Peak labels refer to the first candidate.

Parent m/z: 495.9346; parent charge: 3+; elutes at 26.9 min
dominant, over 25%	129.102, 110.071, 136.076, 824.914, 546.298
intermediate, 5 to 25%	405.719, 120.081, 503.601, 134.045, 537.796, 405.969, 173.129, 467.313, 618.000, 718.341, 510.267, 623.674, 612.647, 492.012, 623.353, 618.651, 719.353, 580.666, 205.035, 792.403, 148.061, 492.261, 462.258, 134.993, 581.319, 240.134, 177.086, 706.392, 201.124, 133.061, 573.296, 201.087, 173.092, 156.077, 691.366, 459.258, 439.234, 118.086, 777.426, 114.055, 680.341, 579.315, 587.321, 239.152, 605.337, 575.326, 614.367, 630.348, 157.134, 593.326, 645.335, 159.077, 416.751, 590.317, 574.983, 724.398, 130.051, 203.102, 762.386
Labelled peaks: 110.071 immonium H, 134.045 y1, 510.267 b5, 623.353 b6, 492.261 b5-H2O, 462.258 y4, 706.392 b7-H2O, 573.296 y5-NH3, 691.366 y6, 459.258 TQKT internal, 439.234 b4, 777.426 b8-H2O, 605.337 b6-H2O, 590.317 y5, 724.398 b7, 203.102 b2, 762.386 y7
Candidate peptides:
* TTVHAITATQKTVD	0.99
PTMs: none | Theoretical neutral mass: 1484.7835 Da | Mass error: -1.0 ppm | Share of listed intensity explained: 22% | Backbone bonds with an ion: 9 of 13 | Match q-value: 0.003 | Protein: Glyceraldehyde-3-phosphate dehydrogenase (GAPDH, P04406) | Residues: 176-189 | Taxon: Homo sapiens | Measured neutral mass: 1484.782 Da

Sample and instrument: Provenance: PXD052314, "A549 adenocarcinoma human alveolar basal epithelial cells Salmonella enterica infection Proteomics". Species listed for the study: Escherichia coli and Homo sapiens. Sample conditions: strain: A549; material: cells. Sample preparation did not include digestion with a protease. How were the spectra acquired? On Orbitrap Exploris 480, using HCD.